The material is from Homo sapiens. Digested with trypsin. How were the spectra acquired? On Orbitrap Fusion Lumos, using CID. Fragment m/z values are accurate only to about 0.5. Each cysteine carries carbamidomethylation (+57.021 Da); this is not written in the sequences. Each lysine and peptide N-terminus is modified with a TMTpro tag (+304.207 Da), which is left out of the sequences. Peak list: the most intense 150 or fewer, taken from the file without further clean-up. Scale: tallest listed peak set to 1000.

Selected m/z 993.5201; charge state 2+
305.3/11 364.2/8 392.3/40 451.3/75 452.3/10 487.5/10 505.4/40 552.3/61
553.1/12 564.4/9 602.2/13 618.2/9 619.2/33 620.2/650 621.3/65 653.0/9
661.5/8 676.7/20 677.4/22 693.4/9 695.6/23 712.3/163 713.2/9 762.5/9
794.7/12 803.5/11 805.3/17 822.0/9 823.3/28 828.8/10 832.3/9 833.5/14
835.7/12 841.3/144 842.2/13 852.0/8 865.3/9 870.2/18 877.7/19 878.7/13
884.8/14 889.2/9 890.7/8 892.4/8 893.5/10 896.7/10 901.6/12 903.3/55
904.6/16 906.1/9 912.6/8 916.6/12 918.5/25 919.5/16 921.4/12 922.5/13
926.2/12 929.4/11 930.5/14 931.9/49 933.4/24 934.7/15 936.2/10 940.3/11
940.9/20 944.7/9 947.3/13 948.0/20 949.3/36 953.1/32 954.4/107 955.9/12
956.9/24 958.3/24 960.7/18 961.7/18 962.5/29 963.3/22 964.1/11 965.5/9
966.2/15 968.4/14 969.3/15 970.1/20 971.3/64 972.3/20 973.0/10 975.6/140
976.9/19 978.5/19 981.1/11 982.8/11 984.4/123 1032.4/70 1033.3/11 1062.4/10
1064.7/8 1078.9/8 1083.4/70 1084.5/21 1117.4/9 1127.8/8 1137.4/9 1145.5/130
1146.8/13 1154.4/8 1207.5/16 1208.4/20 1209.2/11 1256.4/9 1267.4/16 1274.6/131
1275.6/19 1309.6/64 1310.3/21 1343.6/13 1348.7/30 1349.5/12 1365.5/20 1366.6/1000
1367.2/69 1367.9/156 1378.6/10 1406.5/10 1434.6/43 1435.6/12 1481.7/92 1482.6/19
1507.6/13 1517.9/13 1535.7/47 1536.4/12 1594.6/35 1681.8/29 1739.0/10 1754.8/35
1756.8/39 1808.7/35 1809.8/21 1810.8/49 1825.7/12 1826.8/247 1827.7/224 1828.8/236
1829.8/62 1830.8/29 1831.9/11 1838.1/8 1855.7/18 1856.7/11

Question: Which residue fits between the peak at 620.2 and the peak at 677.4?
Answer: The residue mass of glycine (G) is 57.0, which matches the gap of 57.2.

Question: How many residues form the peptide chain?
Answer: A total of 12 residues.

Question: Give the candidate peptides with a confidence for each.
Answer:
1) SLDGPEEIECTK | 99%

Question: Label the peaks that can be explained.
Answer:
* 1366.6 = y9
* 620.2 = b3
* 712.3 = y3
* 841.3 = y4
* 1274.6 = b9
* 1145.5 = b8
* 984.4 = parent-H2O++
* 954.4 = y5
* 1481.7 = y10
* 451.3 = y1
* 1032.4 = b7
* 1083.4 = y6
* 621.3 = b3 13C
* 1309.6 = y8
* 552.3 = y2
* 903.3 = b6
* 1535.7 = b11
* 1434.6 = b10
* 392.3 = b1
* 505.4 = b2
* 1594.6 = y11
* 1348.7 = y9-H2O
* 823.3 = y4-H2O
* 677.4 = b4
* 1084.5 = y6 13C
* 1482.6 = y10 13C
* 1275.6 = b9 13C
* 842.2 = y4 13C
* 553.1 = y2 13C
* 1435.6 = b10 13C
* 1033.3 = b7 13C
* 452.3 = y1 13C
* 713.2 = y3 13C

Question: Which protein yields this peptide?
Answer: Beta-2-glycoprotein 1 (APOH, P02749), residues 239 to 250.